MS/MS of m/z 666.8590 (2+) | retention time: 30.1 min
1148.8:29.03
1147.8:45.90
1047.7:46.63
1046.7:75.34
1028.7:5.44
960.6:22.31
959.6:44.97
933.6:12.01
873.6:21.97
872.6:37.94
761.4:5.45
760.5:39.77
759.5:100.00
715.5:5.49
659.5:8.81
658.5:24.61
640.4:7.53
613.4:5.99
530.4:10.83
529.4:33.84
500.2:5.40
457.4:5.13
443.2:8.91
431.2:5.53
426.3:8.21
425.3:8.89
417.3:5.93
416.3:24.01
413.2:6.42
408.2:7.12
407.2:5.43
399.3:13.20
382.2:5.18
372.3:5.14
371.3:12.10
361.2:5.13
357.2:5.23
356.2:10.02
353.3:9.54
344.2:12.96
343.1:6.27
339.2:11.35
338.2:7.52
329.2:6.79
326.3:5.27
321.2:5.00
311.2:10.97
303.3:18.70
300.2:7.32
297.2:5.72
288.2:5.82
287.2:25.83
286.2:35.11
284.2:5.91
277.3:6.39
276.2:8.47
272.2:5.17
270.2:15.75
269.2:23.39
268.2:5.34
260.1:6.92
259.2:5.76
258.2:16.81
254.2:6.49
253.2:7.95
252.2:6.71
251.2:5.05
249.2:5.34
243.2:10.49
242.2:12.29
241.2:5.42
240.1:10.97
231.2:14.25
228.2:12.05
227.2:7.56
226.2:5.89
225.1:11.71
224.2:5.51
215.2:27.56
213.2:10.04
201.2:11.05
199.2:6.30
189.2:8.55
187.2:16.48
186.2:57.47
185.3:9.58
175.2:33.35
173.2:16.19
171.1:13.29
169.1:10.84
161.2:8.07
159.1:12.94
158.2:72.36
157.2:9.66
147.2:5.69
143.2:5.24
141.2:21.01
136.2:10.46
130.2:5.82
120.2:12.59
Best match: NATSSITEIIQR (firm, 99%)
Calculated mass: 1331.7045 Da | Error: -0.8 ppm | Backbone bonds with an ion: 10 of 11 | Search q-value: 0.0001 | Taxon: Apis mellifera | Measured neutral mass: 1331.703 Da | Residues the ladder does not order: N1-A2
Peak assignments: 759.5 = y6 | 1046.7 = y9 | 158.2 = a2 | 186.2 = b2 | 1047.7 = y9 isotope | 1147.8 = y10 | 959.6 = y8 | 760.5 = y6 isotope | 872.6 = y7 | 286.2 = y2-NH3 | 529.4 = y4 | 175.2 = y1 | 1148.8 = y10 isotope | 287.2 = b3 | 658.5 = y5 | 416.3 = y3 | 269.2 = b3-H2O | 960.6 = y8 isotope | 873.6 = y7 isotope | 303.3 = y2 | 399.3 = y3-NH3 | 169.1 = b2-NH3 | 530.4 = y4 isotope | 356.2 = b4-H2O | 157.2 = y1-H2O | 443.2 = b5-H2O | 659.5 = y5 isotope | 640.4 = y5-H2O | 417.3 = y3 isotope | 1028.7 = y9-H2O

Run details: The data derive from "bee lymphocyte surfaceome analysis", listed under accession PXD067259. Derived from Apis mellifera. Sample details: material: hemocytes; extract: cell-surface tryptic shaving peptides. Peptides were generated by digestion with trypsin. The instrument was Orbitrap Exploris 240, and the fragmentation method was HCD. The fragment scans are low resolution (about ±0.5 m/z).